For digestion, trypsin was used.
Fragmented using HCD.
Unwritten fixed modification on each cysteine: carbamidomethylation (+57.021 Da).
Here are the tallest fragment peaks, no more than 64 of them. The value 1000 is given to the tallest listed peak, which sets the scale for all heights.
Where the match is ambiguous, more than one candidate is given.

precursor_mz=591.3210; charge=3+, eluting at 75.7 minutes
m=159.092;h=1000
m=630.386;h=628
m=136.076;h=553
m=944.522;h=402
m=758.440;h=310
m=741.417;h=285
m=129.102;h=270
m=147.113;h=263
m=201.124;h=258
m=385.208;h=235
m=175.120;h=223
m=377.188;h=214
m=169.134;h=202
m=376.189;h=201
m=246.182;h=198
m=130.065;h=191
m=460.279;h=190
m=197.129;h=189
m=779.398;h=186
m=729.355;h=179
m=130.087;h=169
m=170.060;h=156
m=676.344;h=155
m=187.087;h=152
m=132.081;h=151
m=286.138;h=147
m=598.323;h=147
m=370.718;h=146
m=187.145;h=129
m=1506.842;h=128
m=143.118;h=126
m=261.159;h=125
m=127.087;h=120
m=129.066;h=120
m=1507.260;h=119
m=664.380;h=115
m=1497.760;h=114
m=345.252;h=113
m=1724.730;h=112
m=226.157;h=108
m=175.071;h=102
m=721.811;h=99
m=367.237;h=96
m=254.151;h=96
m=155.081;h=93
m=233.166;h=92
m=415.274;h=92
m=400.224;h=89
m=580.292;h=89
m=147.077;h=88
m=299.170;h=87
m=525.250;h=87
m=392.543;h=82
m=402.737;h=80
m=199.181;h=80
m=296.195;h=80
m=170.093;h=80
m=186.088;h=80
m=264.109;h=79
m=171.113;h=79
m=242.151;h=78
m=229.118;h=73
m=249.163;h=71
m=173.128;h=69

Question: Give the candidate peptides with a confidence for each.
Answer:
- SSGPVVAMVWQGLDVVK (almost certain)

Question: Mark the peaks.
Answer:
  129.102 y1-H2O
  130.087 y1-NH3
  147.077 a2
  147.113 y1
  159.092 immonium W
  173.128 y3++
  175.071 b2
  246.182 y2
  254.151 internal GPV
  296.195 internal PVV
  299.170 internal QGL
  345.252 y3
  367.237 internal PVVA
  370.718 y7-H2O++
  385.208 internal GLDV
  460.279 y4
  598.323 b7
  630.386 y6
  729.355 b8
  741.417 y7-NH3
  758.440 y7
  944.522 y8

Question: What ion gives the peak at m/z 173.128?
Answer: m/z 173.128 is due to y3++, that is, the last 3 residues (VVK), charge 2+.

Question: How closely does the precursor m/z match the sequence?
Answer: The theoretical m/z is 591.3186, which gives an error of +4.1 ppm.

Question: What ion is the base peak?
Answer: What appears at m/z 159.092 is immonium W, namely the immonium ion of tryptophan.

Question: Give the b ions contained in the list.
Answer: b2, b7 and b8.